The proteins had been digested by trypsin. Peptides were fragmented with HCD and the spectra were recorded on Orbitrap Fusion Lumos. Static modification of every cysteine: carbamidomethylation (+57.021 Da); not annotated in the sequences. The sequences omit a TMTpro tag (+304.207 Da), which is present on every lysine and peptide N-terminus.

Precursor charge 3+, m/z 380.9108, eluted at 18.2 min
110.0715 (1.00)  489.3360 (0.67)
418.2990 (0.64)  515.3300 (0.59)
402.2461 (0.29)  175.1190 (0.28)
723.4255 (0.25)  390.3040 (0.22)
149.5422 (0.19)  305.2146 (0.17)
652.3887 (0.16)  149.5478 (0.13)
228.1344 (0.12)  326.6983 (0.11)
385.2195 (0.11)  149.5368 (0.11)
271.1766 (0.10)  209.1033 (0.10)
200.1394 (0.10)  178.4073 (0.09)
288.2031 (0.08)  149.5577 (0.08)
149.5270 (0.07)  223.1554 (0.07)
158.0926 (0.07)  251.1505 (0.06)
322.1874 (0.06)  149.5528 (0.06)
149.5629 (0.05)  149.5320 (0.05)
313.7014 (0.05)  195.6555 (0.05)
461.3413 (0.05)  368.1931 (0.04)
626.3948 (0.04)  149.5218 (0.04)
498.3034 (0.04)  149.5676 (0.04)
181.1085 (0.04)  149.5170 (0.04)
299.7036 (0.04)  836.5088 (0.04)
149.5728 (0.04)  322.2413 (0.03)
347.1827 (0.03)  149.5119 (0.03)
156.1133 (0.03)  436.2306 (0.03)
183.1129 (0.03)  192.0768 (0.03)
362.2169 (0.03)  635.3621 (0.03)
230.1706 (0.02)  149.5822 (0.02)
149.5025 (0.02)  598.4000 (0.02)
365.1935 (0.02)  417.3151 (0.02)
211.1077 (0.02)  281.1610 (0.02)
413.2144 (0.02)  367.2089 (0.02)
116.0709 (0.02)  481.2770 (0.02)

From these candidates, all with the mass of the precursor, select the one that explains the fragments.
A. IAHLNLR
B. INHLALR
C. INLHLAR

IAHLNLR, candidate A. b and y ions with a match: 12 for A, 5 for B and 4 for C.

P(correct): 0.99
Identified fragments: 110.07: imm H; 158.09: y1-NH3; 175.12: y1; 181.11: internal AH-CO; 200.14: internal LN-CO; 209.10: internal AH; 223.16: internal HL-CO; 228.13: internal LN; 251.15: internal HL; 271.18: y2-NH3; 288.20: y2; 305.21: tag ion; 313.70: b3^2; 322.19: internal AHL; 326.70: y5^2; 362.22: y6^2; 365.19: internal HLN; 385.22: y3-NH3; 390.30: a1; 402.25: y3; 418.30: b1; 436.23: internal AHLN; 461.34: a2; 489.34: b2; 498.30: y4-NH3; 515.33: y4; 598.40: a3; 626.39: b3; 635.36: y5-NH3; 652.39: y5; 723.43: y6